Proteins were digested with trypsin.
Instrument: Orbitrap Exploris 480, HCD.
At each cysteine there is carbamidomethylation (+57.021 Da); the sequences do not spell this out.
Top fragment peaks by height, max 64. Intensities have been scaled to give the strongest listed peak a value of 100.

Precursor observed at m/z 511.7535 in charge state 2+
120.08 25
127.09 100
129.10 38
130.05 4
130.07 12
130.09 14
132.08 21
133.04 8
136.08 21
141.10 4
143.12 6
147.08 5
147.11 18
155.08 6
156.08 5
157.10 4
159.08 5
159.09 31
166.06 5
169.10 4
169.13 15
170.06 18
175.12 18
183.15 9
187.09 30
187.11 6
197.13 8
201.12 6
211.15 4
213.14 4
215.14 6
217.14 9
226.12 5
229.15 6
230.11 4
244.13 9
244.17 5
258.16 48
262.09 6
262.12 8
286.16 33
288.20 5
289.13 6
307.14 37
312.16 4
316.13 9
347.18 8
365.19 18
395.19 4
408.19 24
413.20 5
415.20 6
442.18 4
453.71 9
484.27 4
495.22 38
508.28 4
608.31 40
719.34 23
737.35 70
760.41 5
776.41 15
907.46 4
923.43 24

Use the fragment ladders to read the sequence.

Precursor (2+) at m/z 511.7535: neutral mass 1021.492 Da.

y-ion ladder, read starting at the C-terminus, from H2O plus a proton (19.018):
y1 147.11: +128.09 = K
y2 307.14: +160.03 = C(+57.02)
y3 408.19: +101.05 = T
y4 495.22: +87.03 = S
y5 608.31: +113.09 = L/I
y6 737.35: +129.04 = E
y7 923.43: +186.08 = W
From: last y ion; to: whole peptide (MH+); difference: 99.07 = V

Beginning at a proton (1.007), read the b ions from the N-terminus:
b2 286.16: +285.15 = possibly E + R, or V + W
b3 415.20: +129.04 = E

Sequence matched: VWELSTCK (theoretical mass 1021.490 Da). The steps do not tell L from I, so the letters chosen there are not shown by the ladders.

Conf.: secure
Fragment ions: 129.10 y1-H2O+, 130.09 y1-NH3+, 133.04 imm(C(cam)), 147.11 y1+, 159.09 imm(W), 201.12 int LS, 258.16 a2+, 262.09 int TC, 286.16 b2+, 289.13 y2-H2O+, 307.14 y2+, 316.13 int WE, 408.19 y3+, 415.20 b3+, 453.71 y7-NH3++, 495.22 y4+, 608.31 y5+, 719.34 y6-H2O+, 737.35 y6+, 923.43 y7+